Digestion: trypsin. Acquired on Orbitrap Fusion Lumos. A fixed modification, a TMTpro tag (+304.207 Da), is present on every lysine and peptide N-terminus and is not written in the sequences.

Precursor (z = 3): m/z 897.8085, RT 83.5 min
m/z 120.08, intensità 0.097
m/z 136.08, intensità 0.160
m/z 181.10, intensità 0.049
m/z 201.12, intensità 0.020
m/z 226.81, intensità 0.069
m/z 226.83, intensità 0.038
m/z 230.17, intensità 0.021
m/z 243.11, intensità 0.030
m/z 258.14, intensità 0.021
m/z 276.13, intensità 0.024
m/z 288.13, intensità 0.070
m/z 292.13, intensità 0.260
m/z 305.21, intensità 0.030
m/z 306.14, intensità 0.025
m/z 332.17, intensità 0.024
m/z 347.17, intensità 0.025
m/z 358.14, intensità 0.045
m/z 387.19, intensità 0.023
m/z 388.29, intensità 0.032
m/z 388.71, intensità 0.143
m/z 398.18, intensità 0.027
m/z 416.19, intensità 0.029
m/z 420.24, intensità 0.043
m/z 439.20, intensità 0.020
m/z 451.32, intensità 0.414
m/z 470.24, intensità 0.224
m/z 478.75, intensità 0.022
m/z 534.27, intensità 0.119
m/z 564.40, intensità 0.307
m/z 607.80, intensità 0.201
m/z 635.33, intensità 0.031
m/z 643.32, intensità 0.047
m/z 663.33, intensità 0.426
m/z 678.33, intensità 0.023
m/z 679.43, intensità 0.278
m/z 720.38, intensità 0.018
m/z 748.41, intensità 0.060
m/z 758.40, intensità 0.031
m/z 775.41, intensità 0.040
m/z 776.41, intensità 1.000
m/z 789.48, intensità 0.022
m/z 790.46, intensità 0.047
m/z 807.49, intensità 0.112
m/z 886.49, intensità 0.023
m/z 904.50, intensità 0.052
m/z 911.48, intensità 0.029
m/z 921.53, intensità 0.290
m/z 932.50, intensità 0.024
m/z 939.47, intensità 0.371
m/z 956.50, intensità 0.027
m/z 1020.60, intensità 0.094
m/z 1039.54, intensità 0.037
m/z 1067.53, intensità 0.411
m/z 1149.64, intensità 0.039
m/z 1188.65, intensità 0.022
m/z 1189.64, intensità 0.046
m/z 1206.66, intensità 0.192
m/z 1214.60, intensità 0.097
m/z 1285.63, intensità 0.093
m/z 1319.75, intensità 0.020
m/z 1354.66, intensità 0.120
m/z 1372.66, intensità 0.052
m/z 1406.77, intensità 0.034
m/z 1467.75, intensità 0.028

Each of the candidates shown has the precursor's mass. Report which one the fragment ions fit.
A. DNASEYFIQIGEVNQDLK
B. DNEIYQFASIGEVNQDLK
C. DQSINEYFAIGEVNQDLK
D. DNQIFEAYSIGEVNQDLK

It's B: DNEIYQFASIGEVNQDLK. Series b and y, matched ions: 11 for A, 18 for B, 13 for C and 13 for D.

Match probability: 99%
Peaks accounted for: b4 = 776.41; b3 = 663.33; y1 = 451.32; b6 = 1067.53; b5 = 939.47; y2 = 564.40; y5 = 921.53; y3 = 679.43; YQ internal = 292.13; y8 = 1206.66; imm Y = 136.08; b9-H2O = 1354.66; y4 = 807.49; imm F = 120.08; b7 = 1214.60; y6 = 1020.60; b8 = 1285.63; FAS-H2O internal = 288.13; a4 = 748.41; y5-NH3 = 904.50; b9 = 1372.66; y4-NH3 = 790.46; y8-NH3 = 1189.64; NQD internal = 358.14; b1 = 420.24; y7 = 1149.64; a6 = 1039.54; y10 = 1406.77; a3 = 635.33; b4-H2O = 758.40; tag ion = 305.21; NQ internal = 243.11; a5 = 911.48; b10-H2O = 1467.75; FAS internal = 306.14; QFA internal = 347.17; QF internal = 276.13; SIGE internal = 387.19; y8-H2O = 1188.65; y4-H2O = 789.48; SIG internal = 258.14; YQF internal = 439.20; SI internal = 201.12; y9 = 1319.75